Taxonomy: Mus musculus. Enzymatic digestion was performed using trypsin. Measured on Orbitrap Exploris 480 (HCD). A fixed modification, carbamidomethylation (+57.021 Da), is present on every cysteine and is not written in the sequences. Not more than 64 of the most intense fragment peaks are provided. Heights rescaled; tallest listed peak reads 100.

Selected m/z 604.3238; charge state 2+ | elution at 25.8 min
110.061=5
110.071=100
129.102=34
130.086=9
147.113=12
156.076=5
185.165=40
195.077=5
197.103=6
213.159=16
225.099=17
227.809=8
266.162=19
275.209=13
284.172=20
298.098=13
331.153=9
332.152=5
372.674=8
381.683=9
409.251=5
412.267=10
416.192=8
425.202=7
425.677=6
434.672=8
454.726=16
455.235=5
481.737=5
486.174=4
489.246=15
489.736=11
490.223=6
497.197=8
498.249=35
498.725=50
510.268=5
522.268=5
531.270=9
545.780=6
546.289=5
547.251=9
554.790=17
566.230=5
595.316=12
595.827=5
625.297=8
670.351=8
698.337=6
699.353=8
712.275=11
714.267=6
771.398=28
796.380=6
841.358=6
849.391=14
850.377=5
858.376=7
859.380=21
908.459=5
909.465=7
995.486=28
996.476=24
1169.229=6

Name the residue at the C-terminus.
Lysine, K.

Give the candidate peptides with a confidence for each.
VLSHTEEHKK - confident, 99%

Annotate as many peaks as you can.
y1 +K 147.113, y2 +K 275.209, y3 +H 412.267, y5 +EE 670.351, y6 +T 771.398, y7 +H 908.459, y7(2+) 454.726, y8 +S 995.486, y8(2+) 498.249, y9(2+) +L 554.790, b2 +VL 213.159, b7 796.380, b9(2+) +HK 531.270, y1-18 129.102, y1-17 130.086, y8-18(2+) 489.246, y8-17(2+) 489.736, y9-18(2+) 545.780, b9-18(2+) 522.268, a2 185.165, parent-18(2+) 595.316, internal-SH-28 197.103, internal-SH 225.099, internal-HK 266.162, internal-HTEE 497.197, imm. H 110.071

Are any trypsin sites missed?
1 altogether: after K9.